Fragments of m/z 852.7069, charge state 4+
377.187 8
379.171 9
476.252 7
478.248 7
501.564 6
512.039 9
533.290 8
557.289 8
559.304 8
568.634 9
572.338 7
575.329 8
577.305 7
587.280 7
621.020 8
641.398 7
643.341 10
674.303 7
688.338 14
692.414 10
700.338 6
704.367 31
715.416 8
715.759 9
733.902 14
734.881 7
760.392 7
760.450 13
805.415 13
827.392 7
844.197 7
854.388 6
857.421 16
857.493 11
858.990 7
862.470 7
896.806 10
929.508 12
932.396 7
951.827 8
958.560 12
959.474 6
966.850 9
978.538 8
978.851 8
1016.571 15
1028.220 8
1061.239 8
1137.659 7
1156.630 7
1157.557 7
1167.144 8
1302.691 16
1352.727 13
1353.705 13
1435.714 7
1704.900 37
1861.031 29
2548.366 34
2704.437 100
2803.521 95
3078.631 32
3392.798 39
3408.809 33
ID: VETFQVTGSEGELGIFHGHTPLLSAIKPGMVR
Confidence: very likely
Other contenders: none in contention
Formula: C153H243N41O45S | Theoretical neutral mass: 3406.7707 Da | Error: +8.1 ppm | Intensity explained: 44% | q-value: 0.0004
Annotation: 2704.44 (y(26)); 2803.52 (y(27)); 3078.63 (y(29)); 704.37 (b(6)); 1861.03 (y(17)); 805.42 (b(7)); 760.45 (y(14)^2+); 1352.73 (y(26)^2+); 958.56 (y(9)); 857.49 (y(16)^2+); 559.30 (y(5)); 377.19 (internal TFQ); 621.02 (y(17)^3+); 715.42 (y(20)^3+); 476.25 (internal TFQV); 587.28 (b(5)-18); 641.40 (y(12)^2+)

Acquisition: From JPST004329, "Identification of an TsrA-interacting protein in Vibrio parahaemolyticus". Experimental condition: organism: Vibrio parahaemolyticus; strain: RIMD2210633. Proteins were proteolysed with trypsin.